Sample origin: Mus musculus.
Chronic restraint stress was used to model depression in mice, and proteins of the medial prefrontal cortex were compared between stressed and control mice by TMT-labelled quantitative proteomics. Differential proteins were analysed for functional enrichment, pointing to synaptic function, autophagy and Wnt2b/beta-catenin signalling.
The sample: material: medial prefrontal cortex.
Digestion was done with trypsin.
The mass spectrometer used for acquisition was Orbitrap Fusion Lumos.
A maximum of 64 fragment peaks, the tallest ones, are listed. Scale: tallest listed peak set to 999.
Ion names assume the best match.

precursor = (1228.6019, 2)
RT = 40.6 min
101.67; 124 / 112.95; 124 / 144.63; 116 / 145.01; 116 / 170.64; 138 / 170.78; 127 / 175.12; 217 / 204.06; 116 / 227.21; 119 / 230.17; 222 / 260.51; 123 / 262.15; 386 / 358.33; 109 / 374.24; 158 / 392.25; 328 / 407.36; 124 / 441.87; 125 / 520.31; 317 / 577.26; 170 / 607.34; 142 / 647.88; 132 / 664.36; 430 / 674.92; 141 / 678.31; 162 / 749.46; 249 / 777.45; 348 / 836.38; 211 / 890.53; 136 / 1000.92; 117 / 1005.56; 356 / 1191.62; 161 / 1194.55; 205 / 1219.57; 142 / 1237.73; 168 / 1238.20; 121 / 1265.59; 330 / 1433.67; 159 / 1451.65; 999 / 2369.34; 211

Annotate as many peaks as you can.
mz,ion
175.12,y1 +R
262.15,y2 +S
577.26,y5 +GEE
678.31,y6 +T
836.38,y8 +SA
1194.55,y11 +ATW
1265.59,y12 +A
1451.65,y14 +GE
392.25,b1 +[TMTpro]-S
520.31,b2 +Q
607.34,b3 +S
664.36,b4 +G
777.45,b5 +I
890.53,b6 +L
1005.56,b7 +D
1191.62,b9 +GE
749.46,a5

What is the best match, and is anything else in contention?
[TMTpro]-SQSGILDGEAATWSATGEESR
Certainty: 99%
Close rivals: nothing close